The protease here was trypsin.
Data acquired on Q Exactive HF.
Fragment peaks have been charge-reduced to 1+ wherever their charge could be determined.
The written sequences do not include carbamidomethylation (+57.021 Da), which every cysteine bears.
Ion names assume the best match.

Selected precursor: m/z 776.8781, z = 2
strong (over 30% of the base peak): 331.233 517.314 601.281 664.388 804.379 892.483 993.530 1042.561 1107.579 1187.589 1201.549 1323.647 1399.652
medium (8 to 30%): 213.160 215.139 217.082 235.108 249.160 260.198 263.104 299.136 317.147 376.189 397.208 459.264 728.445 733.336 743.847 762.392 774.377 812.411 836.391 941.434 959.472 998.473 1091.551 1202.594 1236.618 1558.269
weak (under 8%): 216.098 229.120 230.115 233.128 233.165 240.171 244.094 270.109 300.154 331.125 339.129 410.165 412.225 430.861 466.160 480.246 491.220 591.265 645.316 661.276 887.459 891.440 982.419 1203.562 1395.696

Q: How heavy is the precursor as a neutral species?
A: 1551.742 Da = 2 × (m/z − 1.00728).

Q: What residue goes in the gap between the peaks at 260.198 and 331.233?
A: The two peaks differ by 71.035; this matches alanine (A), residue mass 71.037.

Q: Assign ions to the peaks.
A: 260.198 [y2 +LK], 331.233 [y3 +A], 517.314 [y4 +W], 664.388 [y5 +F], 892.483 [y7 +DL], 993.530 [y8 +T], 1107.579 [y9 +N], 1236.618 [y10 +E], 1323.647 [y11 +S], 230.115 [b3 +ASA], 317.147 [b4 +S], 661.276 [b7 +ENT], 299.136 [b4-H2O], 216.098 [int. NT], 217.082 [int. SE], 229.120 [int. DL], 244.094 [int. EN], 331.125 [int. SEN]

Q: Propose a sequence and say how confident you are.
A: ASASENTDLFWALK (fairly high, 90%)

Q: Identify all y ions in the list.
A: y2, y3, y4, y5, y7, y8, y9, y10 and y11.

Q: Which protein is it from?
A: FAD-binding PCMH-type domain-containing protein (VDGE_07578, A0A444RLM9), residues 214 to 227; the same sequence is also encoded elsewhere (other genes: 1).

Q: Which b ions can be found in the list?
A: b3, b4 and b7.

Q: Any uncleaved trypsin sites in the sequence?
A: No site was missed.